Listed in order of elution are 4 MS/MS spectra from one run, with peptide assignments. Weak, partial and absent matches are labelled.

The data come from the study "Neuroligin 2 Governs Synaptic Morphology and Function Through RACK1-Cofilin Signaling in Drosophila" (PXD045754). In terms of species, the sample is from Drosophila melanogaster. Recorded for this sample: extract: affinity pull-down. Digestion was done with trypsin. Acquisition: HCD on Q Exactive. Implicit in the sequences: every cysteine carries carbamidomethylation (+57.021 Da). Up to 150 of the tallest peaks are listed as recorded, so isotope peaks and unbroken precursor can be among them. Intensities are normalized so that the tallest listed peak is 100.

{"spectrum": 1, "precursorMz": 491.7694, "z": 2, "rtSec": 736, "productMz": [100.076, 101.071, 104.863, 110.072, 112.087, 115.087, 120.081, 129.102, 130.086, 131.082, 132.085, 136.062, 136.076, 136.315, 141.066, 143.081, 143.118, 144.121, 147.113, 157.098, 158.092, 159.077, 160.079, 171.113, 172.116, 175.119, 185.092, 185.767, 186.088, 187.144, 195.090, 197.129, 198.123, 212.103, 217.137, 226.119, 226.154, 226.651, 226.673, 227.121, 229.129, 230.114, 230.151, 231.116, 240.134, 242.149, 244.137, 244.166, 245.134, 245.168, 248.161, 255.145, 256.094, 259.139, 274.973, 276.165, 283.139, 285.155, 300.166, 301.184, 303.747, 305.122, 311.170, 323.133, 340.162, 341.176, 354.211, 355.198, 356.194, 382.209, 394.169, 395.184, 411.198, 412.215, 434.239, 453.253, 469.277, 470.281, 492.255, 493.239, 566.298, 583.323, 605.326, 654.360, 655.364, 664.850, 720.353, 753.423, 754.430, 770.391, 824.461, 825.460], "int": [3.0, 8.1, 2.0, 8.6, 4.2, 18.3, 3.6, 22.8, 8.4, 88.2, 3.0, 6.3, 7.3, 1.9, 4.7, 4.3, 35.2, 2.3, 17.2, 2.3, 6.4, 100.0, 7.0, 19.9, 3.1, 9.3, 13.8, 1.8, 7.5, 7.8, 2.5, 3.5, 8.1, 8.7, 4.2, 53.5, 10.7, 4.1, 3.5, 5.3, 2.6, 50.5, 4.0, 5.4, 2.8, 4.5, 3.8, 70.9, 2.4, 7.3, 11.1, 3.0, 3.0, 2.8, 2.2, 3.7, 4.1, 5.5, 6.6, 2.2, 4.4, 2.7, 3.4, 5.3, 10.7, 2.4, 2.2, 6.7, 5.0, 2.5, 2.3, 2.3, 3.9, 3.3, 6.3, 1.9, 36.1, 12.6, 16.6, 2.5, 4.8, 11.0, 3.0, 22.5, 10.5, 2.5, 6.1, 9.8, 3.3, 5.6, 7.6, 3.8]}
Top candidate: unidentified

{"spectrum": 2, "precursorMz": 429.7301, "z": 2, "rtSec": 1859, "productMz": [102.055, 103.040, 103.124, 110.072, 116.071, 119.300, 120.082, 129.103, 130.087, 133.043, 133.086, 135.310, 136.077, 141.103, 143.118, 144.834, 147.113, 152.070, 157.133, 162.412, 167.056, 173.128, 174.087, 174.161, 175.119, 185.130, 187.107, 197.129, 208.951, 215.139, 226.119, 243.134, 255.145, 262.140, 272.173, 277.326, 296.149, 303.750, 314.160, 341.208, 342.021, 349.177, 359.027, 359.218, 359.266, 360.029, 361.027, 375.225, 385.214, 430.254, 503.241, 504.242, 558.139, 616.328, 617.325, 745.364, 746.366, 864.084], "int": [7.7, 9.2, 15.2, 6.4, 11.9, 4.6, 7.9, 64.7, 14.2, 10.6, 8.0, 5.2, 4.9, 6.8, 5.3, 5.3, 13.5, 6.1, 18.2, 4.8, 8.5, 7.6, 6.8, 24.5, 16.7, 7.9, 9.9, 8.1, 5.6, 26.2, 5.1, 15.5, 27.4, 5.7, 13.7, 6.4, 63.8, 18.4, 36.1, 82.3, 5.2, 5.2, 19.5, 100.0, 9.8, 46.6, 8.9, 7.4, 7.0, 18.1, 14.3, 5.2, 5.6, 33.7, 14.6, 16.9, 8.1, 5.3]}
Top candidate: IELACPR
Probability correct: 0.90
Modified residues: only the fixed ones; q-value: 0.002; Order not fixed by the main ion series: A4-C5
Peak identities: y5 (616.328), y2-NH3 (255.145), a2 (215.139), y6 (745.364), y1 (175.119), b2 (243.134), y4 (503.241), y2 (272.173), immonium C(cam) (133.043), y6 isotope (746.366), immonium E (102.055), y4 isotope (504.242)

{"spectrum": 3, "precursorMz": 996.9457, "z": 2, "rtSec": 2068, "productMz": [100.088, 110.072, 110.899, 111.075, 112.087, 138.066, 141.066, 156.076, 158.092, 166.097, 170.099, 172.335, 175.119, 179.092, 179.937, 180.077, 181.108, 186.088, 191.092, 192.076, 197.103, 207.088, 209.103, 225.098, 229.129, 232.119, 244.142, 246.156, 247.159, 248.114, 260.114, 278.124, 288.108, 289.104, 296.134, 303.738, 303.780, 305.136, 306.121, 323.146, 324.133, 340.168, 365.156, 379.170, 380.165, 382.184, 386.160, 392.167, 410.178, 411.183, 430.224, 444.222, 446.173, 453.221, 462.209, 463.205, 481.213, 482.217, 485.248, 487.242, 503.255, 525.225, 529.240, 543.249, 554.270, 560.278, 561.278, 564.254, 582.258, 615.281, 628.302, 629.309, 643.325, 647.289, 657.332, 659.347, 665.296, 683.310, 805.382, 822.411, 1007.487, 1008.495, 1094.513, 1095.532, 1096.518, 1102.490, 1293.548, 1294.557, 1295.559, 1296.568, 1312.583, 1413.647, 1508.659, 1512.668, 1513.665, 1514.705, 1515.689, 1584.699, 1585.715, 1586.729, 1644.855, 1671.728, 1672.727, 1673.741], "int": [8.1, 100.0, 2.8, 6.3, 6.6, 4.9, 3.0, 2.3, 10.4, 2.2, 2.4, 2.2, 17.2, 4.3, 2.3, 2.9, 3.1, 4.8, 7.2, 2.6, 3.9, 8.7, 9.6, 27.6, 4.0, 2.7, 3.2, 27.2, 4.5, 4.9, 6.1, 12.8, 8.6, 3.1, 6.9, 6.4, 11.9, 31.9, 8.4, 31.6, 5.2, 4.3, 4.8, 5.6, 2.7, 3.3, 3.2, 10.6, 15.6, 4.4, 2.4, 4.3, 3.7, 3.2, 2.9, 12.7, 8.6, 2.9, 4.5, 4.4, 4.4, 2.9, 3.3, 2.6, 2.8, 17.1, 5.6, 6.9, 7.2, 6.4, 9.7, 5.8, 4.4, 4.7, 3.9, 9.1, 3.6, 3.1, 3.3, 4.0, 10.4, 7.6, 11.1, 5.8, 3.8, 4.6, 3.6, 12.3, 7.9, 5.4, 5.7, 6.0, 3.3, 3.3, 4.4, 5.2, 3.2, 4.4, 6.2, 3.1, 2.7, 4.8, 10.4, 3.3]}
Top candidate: unknown

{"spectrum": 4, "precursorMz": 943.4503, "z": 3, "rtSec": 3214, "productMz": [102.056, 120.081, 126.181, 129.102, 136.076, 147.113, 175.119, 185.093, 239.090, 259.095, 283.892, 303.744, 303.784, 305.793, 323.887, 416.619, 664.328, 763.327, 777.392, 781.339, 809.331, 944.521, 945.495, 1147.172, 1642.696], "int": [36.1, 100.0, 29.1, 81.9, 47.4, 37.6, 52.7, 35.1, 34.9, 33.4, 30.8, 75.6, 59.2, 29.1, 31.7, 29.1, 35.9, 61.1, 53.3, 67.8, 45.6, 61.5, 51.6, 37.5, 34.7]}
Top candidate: no reliable match